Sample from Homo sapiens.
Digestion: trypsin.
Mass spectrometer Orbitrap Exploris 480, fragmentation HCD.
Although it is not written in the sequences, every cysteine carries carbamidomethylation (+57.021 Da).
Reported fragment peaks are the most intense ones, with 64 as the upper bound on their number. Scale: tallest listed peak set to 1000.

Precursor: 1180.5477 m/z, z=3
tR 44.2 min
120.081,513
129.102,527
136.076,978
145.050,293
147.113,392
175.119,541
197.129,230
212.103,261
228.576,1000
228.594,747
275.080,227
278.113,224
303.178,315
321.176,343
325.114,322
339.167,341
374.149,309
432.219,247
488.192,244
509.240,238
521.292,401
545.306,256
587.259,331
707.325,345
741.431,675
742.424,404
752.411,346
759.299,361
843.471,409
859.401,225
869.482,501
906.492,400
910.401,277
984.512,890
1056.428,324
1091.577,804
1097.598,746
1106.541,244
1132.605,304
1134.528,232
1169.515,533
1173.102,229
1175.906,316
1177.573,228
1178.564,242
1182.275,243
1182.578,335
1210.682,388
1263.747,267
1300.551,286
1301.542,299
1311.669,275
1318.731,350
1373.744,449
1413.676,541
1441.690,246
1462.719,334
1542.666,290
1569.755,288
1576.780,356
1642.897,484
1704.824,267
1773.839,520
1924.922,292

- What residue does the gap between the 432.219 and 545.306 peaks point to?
  The separation is 113.087, consistent with leucine or isoleucine (L/I) at residue mass 113.084.

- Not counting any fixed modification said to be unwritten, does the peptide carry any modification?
  No modifications to list.

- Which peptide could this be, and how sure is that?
  MPGQTEDPAELMLENYDTMYLLDQPVLEQR (high)

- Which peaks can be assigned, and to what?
  136.08 (imm. Y), 984.51 (y8+), 1097.60 (y9+), 741.43 (y6+), 175.12 (y1+), 1169.52 (b11+), 869.48 (y7+), 1373.74 (y11+), 1210.68 (y10+), 759.30 (b7+), 1056.43 (b10+), 303.18 (y2+), 1542.67 (b14+), 1300.55 (b12+), 1704.82 (y29++), 545.31 (y4+), 432.22 (y3+), 509.24 (int TMYL)

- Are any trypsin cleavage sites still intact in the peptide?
  No site was missed.

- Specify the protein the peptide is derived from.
  Ribosomal biogenesis protein LAS1L (LAS1L, Q9Y4W2), residues 655 to 684.